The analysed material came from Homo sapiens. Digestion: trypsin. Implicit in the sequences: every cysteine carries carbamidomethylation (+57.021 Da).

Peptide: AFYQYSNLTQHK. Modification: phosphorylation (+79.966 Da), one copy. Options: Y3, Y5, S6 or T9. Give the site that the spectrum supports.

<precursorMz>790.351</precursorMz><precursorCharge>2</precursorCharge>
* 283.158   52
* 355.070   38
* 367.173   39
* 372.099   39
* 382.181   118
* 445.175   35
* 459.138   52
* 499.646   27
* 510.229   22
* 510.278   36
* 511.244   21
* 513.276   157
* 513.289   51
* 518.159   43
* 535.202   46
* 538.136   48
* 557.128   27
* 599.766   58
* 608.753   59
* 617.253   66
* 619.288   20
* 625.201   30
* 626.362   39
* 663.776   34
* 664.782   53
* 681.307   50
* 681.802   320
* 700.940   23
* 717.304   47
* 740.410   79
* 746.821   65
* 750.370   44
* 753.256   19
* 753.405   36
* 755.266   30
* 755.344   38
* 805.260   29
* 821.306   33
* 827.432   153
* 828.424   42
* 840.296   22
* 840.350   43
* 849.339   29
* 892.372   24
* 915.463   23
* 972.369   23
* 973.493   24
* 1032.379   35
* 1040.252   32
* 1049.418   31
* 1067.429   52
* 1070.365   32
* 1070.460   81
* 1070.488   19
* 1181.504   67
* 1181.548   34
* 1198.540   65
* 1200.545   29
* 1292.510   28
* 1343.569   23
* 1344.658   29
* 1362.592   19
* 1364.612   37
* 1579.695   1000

Placement on Y5 fits b5+ at 753.256 and y7+ at 827.432; placement on S6 does not. Modification at Y5 explains b3+ at 382.181, y8+ at 1070.460 and y9+ at 1198.540; modification at Y3 does not. Placement on Y5 fits y4+ at 513.276, y6+ at 740.410 and y7+ at 827.432; placement on T9 does not. Y5 is the site: AFYQY[Phospho]SNLTQHK.

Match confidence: 99%
Assigned peaks: 367.173 -> int(TQH) | 382.181 -> b3+ | 510.229 -> b4+ | 513.276 -> y4+ | 599.766 -> y9++ | 626.362 -> y5+ | 681.307 -> y10++ | 717.304 -> b11++ | 740.410 -> y6+ | 753.256 -> b5+ | 827.432 -> y7+ | 840.296 -> b6+ | 1049.418 -> b8-H2O+ | 1067.429 -> b8+ | 1070.460 -> y8+ | 1181.504 -> y9-NH3+ | 1198.540 -> y9+ | 1343.569 -> y10-H2O+ | 1579.695 -> prec+